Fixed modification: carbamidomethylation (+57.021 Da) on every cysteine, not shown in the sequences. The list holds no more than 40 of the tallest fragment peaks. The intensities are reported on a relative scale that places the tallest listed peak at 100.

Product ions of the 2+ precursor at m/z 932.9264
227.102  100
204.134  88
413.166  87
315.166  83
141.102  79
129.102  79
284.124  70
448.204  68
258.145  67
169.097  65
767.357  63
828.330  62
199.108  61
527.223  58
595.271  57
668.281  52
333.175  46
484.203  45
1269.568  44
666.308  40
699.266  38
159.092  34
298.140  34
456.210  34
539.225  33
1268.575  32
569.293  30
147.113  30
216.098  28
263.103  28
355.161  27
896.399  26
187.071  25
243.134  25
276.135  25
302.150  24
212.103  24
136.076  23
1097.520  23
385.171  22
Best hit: APEGELGDSLQ[Deamidated]TAFDEGK
Estimated confidence: 0.99
Mods: deamidation on Q11
Calculated mass: 1863.8374 Da
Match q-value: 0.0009
Protein match: Eukaryotic translation initiation factor 5A-1 (HYP2, P23301)
Location: 115-132
Species: Saccharomyces cerevisiae
Order not fixed by the main ion series: A1-P2, G7-L10
Assigned peaks:
129.102,y1-H2O
141.102,a2
147.113,y1
169.097,b2
187.071,int(EG)
199.108,int(PE-CO)
204.134,y2
227.102,int(PE)
243.134,int(EL)
263.103,int(FD)
284.124,int(PEG)
298.140,b3
315.166,y3-H2O
333.175,y3
355.161,b4
413.166,int(PEGE)
448.204,y4
456.210,a5
484.203,b5
595.271,y5
666.308,y6
767.357,y7
896.399,y8
1268.575,y12
1269.568,y12 isotope

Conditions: The sample was taken from Saccharomyces cerevisiae. Baker's yeast strains (wild type, RPN4 deletion, and reduced-proteasome PRE1 promoter mutant) were exposed briefly to ethanol. The proteomes were compared to see how the ubiquitin-proteasome system and Rpn4 shape the ethanol stress response. Experimental condition: medium: YPD. Protease used: trypsin. MS used: Q Exactive HF.